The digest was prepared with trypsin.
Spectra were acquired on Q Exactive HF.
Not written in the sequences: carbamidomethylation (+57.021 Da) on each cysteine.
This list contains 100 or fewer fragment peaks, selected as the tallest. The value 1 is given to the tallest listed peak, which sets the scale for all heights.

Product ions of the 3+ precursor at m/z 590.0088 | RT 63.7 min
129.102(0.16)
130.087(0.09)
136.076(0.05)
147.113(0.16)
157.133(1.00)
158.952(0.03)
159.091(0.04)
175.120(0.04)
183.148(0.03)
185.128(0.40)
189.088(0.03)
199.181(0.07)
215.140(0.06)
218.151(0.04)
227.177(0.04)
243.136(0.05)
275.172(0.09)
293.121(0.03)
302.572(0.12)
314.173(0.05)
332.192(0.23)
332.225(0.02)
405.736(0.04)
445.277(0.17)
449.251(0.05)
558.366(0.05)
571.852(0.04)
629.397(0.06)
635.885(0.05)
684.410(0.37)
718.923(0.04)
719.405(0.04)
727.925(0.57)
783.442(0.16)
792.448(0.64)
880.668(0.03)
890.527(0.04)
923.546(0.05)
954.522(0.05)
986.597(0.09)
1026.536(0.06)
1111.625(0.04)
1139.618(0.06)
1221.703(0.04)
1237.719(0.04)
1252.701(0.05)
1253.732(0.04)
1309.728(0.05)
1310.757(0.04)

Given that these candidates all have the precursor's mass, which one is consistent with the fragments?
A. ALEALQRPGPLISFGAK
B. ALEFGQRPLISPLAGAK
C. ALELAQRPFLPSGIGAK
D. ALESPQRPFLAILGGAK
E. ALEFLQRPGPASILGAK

ALESPQRPFLAILGGAK, choice D. Matched ions (b and y): 7 for A, 8 for B, 8 for C, 18 for D and 7 for E.

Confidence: near certain, 99%
What each peak is: y1 +K at 147.113, y2 +A at 218.151, y3 +G at 275.172, y4 +G at 332.192, y5 +L at 445.277, y6 +I at 558.366, y7 +A at 629.397, y10 +PFL at 986.597, y11 2+ +R at 571.852, y12 2+ +Q at 635.885, y13 2+ +P at 684.410, y14 2+ +S at 727.925, y15 2+ +E at 792.448, b2 +AL at 185.128, b3 +E at 314.173, b9 at 1026.536, b10 +L at 1139.618, b13 2+ +AIL at 718.923, y1-H2O at 129.102, y1-NH3 at 130.087, y12-NH3 at 1253.732, y14-NH3 2+ at 719.405, y15-H2O 2+ at 783.442, a2 at 157.133, a10 at 1111.625, int IL-CO at 199.181, int LE-CO at 215.140, int IL at 227.177, int LE at 243.136